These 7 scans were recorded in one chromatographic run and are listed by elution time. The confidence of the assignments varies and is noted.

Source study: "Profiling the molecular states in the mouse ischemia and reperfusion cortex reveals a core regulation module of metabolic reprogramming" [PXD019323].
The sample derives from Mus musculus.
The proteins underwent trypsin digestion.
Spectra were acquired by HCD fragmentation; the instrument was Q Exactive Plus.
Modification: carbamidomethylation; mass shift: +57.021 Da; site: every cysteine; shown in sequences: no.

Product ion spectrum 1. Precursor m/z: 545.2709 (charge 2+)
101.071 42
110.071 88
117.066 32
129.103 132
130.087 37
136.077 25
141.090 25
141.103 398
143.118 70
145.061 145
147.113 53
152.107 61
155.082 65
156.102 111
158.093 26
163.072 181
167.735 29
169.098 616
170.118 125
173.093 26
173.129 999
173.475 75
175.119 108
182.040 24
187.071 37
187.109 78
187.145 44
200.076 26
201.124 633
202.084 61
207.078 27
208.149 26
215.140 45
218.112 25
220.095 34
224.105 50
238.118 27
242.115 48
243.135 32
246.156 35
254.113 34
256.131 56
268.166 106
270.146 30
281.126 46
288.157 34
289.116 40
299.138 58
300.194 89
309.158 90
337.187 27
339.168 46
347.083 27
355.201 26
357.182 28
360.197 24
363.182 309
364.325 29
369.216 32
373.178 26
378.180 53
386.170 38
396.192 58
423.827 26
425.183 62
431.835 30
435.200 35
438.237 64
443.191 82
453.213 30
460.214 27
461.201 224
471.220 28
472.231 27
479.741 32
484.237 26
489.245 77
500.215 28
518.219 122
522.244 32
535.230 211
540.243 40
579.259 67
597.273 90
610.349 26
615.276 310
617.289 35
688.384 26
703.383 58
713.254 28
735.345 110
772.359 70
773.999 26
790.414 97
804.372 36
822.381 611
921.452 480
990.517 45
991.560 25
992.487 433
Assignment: PAVSK[Lactyl]GDGMR [75%]
Peak assignments:
175.119	y1+
363.182	y3+
535.230	y5+
735.345	y6+
822.381	y7+
921.452	y8+
992.487	y9+
169.098	b2+
268.166	b3+
355.201	b4+
158.093	y1-NH3+
804.372	y7-H2O+
337.187	b4-H2O+
141.103	a2+

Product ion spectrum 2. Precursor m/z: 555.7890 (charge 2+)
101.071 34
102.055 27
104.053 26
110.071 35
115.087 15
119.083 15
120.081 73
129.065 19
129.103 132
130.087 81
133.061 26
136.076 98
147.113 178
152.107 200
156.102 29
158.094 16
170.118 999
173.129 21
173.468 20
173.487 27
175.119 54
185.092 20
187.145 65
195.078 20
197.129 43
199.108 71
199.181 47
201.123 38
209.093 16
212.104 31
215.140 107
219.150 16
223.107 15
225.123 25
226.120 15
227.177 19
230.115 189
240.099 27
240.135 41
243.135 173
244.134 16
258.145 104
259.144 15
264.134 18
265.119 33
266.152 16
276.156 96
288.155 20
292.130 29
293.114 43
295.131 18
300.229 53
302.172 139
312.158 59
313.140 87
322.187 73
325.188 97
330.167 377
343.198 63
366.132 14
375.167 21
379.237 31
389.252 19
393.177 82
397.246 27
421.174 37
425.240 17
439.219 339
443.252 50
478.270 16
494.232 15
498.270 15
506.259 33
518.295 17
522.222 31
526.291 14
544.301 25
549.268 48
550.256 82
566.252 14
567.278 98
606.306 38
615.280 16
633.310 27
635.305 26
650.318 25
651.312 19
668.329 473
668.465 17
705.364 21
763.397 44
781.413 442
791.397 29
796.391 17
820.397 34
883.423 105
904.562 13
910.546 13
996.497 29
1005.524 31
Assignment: DK[hydroxyisobutyryl]ITQYEK [90%]
Elemental formula: C49H79N11O18; Monoisotopic mass: 1109.5605 Da; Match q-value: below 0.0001
Peak assignments:
147.113	y1+
276.156	y2+
439.219	y3+
567.278	y4+
668.329	y5+
781.413	y6+
498.270	y7++
330.167	b2+
443.252	b3+
544.301	b4+
129.103	y1-H2O+
130.087	y1-NH3+
258.145	y2-H2O+
549.268	y4-H2O+
550.256	y4-NH3+
650.318	y5-H2O+
763.397	y6-H2O+
312.158	b2-H2O+
313.140	b2-NH3+
425.240	b3-H2O+
526.291	b4-H2O+
302.172	a2+
187.145	internal IT-CO
197.129	internal IT-H2O
212.104	internal TQ-H2O
215.140	internal IT
230.115	internal TQ
264.134	internal QY-CO
265.119	internal YE-CO
292.130	internal QY
293.114	internal YE
325.188	internal ITQ-H2O
343.198	internal ITQ
375.167	internal TQY-H2O
393.177	internal TQY
421.174	internal QYE
506.259	internal ITQY
522.222	internal TQYE
101.071	imm. Q
102.055	imm. E
136.076	imm. Y

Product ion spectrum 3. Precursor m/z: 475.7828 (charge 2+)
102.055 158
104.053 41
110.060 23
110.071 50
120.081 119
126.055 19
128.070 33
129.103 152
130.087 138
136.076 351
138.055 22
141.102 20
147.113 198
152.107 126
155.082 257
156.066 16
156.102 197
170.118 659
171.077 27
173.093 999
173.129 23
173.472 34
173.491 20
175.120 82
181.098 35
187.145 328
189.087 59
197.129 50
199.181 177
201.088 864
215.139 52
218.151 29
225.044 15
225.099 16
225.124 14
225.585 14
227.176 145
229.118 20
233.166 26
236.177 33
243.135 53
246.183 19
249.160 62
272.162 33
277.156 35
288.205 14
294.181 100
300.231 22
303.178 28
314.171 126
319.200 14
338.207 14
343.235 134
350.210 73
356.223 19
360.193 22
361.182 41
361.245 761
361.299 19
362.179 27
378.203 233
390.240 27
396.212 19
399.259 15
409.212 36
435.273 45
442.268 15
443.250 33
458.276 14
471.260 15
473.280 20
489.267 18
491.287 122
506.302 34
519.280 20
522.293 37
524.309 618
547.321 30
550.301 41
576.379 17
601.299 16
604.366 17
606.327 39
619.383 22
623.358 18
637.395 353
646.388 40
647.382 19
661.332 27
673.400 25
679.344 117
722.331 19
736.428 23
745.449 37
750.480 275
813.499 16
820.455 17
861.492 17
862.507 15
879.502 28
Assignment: AELLYK[hydroxyisobutyryl]K [90%]
Elemental formula: C45H75N9O13; Monoisotopic mass: 949.5484 Da; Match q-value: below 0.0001
Peak assignments:
147.113	y1+
361.245	y2+
524.309	y3+
637.395	y4+
319.200	y4++
750.480	y5+
201.088	b2+
314.171	b3+
129.103	y1-H2O+
130.087	y1-NH3+
343.235	y2-H2O+
506.302	y3-H2O+
619.383	y4-H2O+
173.093	a2+
199.181	internal LL-CO
215.139	internal EL-CO
225.124	internal EL-H2O
227.176	internal LL
243.135	internal EL
249.160	internal LY-CO
277.156	internal LY
350.210	internal YK[hydroxyisobutyryl]-CO
378.203	internal YK[hydroxyisobutyryl]
390.240	internal LLY
491.287	internal LYK[hydroxyisobutyryl]
519.280	internal ELLY
102.055	imm. E
136.076	imm. Y

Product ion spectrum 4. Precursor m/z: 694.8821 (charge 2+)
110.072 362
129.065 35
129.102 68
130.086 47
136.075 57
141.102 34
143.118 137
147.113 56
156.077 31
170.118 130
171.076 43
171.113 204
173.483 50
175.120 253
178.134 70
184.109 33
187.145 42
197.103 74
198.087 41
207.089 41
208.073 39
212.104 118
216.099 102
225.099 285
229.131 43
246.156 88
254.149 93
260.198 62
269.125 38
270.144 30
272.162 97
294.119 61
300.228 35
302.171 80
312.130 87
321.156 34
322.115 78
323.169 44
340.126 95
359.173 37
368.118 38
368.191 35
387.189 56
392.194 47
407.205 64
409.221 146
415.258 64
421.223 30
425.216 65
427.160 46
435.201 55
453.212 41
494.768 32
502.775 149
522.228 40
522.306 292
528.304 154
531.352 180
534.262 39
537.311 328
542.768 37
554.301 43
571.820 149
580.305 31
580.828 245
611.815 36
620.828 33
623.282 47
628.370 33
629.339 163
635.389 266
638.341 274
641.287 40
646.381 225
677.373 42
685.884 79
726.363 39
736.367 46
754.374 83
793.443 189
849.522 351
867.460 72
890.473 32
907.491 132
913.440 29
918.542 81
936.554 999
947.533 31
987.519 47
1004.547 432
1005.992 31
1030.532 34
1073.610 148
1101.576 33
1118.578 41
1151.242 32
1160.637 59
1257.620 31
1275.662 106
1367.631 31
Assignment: IDSHSK[hydroxyisobutyryl]ILYAR [90%]
Elemental formula: C62H101N17O19; Monoisotopic mass: 1387.7460 Da; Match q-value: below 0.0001
Peak assignments:
175.120	y1+
246.156	y2+
409.221	y3+
522.306	y4+
635.389	y5+
849.522	y6+
936.554	y7+
1073.610	y8+
537.311	y8++
1160.637	y9+
580.828	y9++
1275.662	y10+
638.341	y10++
453.212	b4+
754.374	b6+
867.460	b7+
229.131	y2-NH3+
392.194	y3-NH3+
918.542	y7-H2O+
528.304	y8-H2O++
571.820	y9-H2O++
629.339	y10-H2O++
435.201	b4-H2O+
522.228	b5-H2O+
736.367	b6-H2O+
425.216	a4+
685.884	parent-H2O++
197.103	internal SH-CO
207.089	internal SH-H2O
225.099	internal SH
294.119	internal SHS-H2O
302.171	internal SK[hydroxyisobutyryl]
312.130	internal SHS
322.115	internal DSH-H2O
340.126	internal DSH
415.258	internal SK[hydroxyisobutyryl]I
427.160	internal DSHS
110.072	imm. H
136.075	imm. Y

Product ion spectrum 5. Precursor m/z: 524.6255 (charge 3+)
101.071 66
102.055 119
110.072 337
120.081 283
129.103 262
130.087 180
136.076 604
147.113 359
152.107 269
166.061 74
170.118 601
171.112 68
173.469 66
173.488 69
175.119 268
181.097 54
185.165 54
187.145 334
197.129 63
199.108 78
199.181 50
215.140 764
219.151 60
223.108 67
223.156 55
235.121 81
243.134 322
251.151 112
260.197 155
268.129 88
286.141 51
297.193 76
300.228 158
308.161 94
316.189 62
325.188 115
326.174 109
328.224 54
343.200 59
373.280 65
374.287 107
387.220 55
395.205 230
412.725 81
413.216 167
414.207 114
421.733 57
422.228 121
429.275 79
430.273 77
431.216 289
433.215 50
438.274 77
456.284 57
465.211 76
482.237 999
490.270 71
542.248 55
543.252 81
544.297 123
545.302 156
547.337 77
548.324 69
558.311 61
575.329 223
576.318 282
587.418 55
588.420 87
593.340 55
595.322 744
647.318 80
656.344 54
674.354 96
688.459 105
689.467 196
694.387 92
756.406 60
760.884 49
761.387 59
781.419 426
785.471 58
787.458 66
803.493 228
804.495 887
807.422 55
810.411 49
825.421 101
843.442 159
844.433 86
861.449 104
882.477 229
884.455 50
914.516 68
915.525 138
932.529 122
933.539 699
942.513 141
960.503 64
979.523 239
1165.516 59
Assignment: QK[hydroxyisobutyryl]IHPTSVISGYR [90%]
Elemental formula: C70H114N20O21; Monoisotopic mass: 1570.8467 Da; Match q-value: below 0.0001
Peak assignments:
175.119	y1+
395.205	y3+
482.237	y4+
595.322	y5+
694.387	y6+
781.419	y7+
882.477	y8+
979.523	y9+
490.270	y9++
343.200	b2+
456.284	b3+
593.340	b4+
465.211	y4-NH3+
325.188	b2-H2O+
326.174	b2-NH3+
438.274	b3-H2O+
575.329	b4-H2O+
576.318	b4-NH3+
387.220	b6-H2O++
861.449	b7-NH3+
101.071	a1+
268.129	internal PTS-H2O
286.141	internal PTS
110.072	imm. H
136.076	imm. Y

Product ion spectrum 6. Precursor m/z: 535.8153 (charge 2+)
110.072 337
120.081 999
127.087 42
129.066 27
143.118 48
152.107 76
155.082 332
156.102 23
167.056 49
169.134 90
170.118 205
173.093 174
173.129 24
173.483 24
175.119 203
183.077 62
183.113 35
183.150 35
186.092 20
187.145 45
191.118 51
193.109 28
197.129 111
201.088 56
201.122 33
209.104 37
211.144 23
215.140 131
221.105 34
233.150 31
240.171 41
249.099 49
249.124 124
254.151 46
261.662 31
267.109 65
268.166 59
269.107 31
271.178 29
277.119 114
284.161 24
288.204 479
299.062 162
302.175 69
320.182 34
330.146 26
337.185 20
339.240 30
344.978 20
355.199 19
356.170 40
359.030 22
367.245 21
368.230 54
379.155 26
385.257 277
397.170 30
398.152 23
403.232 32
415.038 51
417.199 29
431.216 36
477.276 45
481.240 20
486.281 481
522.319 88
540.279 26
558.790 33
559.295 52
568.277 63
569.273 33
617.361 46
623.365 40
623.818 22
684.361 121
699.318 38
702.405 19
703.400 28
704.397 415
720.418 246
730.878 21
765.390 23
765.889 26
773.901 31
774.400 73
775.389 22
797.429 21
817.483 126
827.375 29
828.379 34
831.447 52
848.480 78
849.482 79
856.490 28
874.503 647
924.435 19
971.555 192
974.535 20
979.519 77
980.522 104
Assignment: VPGISK[hydroxyisobutyryl]DLR [90%]
Elemental formula: C47H83N13O15; Monoisotopic mass: 1069.6132 Da; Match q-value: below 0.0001
Peak assignments:
175.119	y1+
288.204	y2+
403.232	y3+
617.361	y4+
704.397	y5+
817.483	y6+
874.503	y7+
971.555	y8+
486.281	y8++
197.129	b2+
254.151	b3+
271.178	y2-NH3+
856.490	y7-H2O+
477.276	y8-H2O++
169.134	a2+
268.166	internal PGI
355.199	internal PGIS
417.199	internal SK[hydroxyisobutyryl]D
684.361	internal PGISK[hydroxyisobutyryl]D

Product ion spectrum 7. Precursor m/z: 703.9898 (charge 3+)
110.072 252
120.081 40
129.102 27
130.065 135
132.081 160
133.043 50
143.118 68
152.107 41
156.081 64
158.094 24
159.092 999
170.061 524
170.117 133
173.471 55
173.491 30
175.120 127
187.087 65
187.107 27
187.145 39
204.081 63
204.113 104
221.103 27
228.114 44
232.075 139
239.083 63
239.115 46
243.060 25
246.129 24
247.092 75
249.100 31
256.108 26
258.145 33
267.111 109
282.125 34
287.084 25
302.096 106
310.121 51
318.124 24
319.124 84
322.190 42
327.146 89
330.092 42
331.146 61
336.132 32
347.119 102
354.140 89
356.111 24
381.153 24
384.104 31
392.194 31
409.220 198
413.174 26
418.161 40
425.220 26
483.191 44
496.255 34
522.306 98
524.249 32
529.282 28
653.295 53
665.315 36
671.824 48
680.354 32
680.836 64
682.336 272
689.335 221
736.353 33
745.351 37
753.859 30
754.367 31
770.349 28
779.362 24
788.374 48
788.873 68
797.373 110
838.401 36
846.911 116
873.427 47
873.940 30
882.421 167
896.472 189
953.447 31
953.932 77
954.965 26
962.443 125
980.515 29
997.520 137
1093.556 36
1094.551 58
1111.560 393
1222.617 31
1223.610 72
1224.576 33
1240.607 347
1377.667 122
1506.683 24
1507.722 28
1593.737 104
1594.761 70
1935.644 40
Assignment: WCAVSEHENTK[hydroxyisobutyryl]CISFR [90%]
Elemental formula: C90H136N26O29S2; Monoisotopic mass: 2108.9408 Da; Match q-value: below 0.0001
Peak assignments:
175.120	y1+
322.190	y2+
409.220	y3+
522.306	y4+
682.336	y5+
896.472	y6+
997.520	y7+
1111.560	y8+
1240.607	y9+
1377.667	y10+
689.335	y10++
753.859	y11++
1593.737	y12+
797.373	y12++
846.911	y13++
882.421	y14++
962.443	y15++
347.119	b2+
418.161	b3+
158.094	y1-NH3+
392.194	y3-NH3+
665.315	y5-NH3+
1093.556	y8-H2O+
745.351	y11-NH3++
788.374	y12-H2O++
838.401	y13-NH3++
873.427	y14-H2O++
953.447	y15-H2O++
953.932	y15-NH3++
319.124	a2+
187.107	internal VS
204.081	internal CA-CO
232.075	internal CA
239.115	internal EH-CO
249.100	internal EH-H2O
258.145	internal AVS
267.111	internal EH
331.146	internal CAV
336.132	internal SEH-H2O
354.140	internal SEH
381.153	internal HEN
110.072	imm. H
120.081	imm. F
133.043	imm. C(cam)
159.092	imm. W
754.367	y11++ isotope
788.873	y12-H2O++ isotope